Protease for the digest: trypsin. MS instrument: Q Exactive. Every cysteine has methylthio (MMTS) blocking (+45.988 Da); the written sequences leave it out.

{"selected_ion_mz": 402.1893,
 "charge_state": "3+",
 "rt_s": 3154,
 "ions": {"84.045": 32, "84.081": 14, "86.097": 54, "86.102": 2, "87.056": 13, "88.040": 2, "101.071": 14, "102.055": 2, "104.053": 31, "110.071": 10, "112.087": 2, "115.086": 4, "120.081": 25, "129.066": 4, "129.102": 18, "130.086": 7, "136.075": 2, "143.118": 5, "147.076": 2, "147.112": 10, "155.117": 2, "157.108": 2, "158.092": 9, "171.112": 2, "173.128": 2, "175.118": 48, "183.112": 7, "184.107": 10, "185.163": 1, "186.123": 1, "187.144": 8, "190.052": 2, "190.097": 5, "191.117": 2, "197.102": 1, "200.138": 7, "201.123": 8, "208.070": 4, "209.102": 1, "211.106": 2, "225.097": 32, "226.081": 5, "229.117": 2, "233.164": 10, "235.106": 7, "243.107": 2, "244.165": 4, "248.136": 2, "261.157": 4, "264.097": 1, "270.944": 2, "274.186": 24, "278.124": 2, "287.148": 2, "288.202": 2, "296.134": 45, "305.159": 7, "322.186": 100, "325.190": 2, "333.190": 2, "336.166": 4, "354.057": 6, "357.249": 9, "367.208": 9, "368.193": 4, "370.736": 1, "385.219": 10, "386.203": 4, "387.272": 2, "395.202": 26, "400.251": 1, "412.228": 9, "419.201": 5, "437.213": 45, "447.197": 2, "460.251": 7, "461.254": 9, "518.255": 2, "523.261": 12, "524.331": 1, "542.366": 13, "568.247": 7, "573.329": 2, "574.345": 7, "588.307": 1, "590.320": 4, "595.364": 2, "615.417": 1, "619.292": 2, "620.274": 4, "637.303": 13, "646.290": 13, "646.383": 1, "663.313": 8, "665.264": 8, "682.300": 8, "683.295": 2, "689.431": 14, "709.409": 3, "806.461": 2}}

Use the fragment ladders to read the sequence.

The precursor appears at m/z 402.1893 with charge 3+; its neutral mass is 1203.546 Da.

y series from the C-terminal end, starting value H2O + H+ (19.018):
y1 175.118: +156.100 = R
y2 322.186: +147.068 = F
y3 437.213: +115.027 = D
y4 568.247: +131.034 = M
y5 682.300: +114.053 = N
Difference between MH+ and the last y ion: 522.25 = an unread stretch

Series: b; read from: N-terminus; start: a proton (1.007):
b2 225.097: +224.090 = possibly H + S (order not shown)
b3 296.134: +71.037 = A
b4 395.202: +99.068 = V
b5 523.261: +128.059 = Q
b6 637.303: +114.042 = N

From these steps alone: [224.090]AVQNMDFR.

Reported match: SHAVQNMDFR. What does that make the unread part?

224.090 Da is SH, whose residues add up to 224.091.
The peptide's calculated mass is 1203.545 Da.

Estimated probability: 0.99
Labelled peaks: 84.045 [Q-NH3 immonium]; 87.056 [N immonium]; 88.040 [D immonium]; 101.071 [Q immonium]; 104.053 [M immonium]; 110.071 [H immonium]; 112.087 [R-NH3 immonium]; 120.081 [F immonium]; 143.118 [internal AV-CO]; 157.108 [y1-H2O]; 158.092 [y1-NH3]; 171.112 [internal AV]; 175.118 [y1]; 197.102 [a2]; 209.102 [internal HA]; 225.097 [b2]; 243.107 [internal QN]; 278.124 [b3-H2O]; 296.134 [b3]; 305.159 [y2-NH3]; 322.186 [y2]; 367.208 [a4]; 395.202 [b4]; 419.201 [y3-H2O]; 437.213 [y3]; 523.261 [b5]; 568.247 [y4]; 619.292 [b6-H2O]; 620.274 [b6-NH3]; 637.303 [b6]; 665.264 [y5-NH3]; 682.300 [y5]